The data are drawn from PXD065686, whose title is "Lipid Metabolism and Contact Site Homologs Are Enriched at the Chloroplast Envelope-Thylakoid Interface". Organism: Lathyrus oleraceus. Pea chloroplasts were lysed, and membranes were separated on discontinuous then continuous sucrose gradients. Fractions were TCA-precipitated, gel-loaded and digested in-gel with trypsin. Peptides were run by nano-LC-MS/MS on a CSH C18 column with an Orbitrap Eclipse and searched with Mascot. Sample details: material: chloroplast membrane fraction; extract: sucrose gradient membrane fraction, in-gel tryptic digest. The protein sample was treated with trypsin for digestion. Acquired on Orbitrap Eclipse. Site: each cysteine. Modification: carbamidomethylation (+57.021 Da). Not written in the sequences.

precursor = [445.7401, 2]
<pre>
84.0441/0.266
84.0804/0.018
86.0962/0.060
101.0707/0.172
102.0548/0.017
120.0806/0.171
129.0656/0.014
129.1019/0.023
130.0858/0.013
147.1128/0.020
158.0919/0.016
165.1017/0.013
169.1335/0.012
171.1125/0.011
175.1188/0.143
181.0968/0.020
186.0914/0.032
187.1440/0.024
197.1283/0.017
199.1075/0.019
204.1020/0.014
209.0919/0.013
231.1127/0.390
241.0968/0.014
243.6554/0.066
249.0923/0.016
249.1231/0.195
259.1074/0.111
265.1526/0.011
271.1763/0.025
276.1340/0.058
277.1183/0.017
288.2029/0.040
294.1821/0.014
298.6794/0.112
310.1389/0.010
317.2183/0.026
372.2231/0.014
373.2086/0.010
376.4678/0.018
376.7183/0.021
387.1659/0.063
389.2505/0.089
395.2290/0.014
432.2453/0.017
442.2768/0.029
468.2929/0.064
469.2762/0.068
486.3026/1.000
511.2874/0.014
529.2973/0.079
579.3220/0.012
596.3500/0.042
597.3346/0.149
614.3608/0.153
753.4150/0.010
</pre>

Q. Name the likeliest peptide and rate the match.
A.
#1 EFQPTIR | very strong

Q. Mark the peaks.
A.
m/z 84.0441: imm(E-H2O)
m/z 86.0962: imm(L/I)
m/z 101.0707: imm(Q)
m/z 102.0548: a1
m/z 120.0806: imm(F)
m/z 158.0919: y1-NH3
m/z 171.1125: internal PT-CO
m/z 175.1188: y1
m/z 181.0968: internal PT-H2O
m/z 199.1075: internal PT
m/z 243.6554: y4²⁺
m/z 249.1231: a2
m/z 259.1074: b2-H2O
m/z 271.1763: y2-NH3
m/z 276.1340: internal FQ
m/z 277.1183: b2
m/z 288.2029: y2
m/z 298.6794: y5-H2O²⁺
m/z 372.2231: y3-NH3
m/z 387.1659: b3-H2O
m/z 389.2505: y3
m/z 468.2929: y4-H2O
m/z 469.2762: y4-NH3
m/z 486.3026: y4
m/z 596.3500: y5-H2O
m/z 597.3346: y5-NH3
m/z 614.3608: y5

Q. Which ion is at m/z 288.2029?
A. At m/z 288.2029 the ion is y2, which denotes the last 2 residues (IR), charge 1+.

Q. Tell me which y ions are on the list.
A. y1, y2, y3, y4 and y5.

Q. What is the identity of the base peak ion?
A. That's y4 at m/z 486.3026, in other words the last 4 residues (PTIR), charge 1+.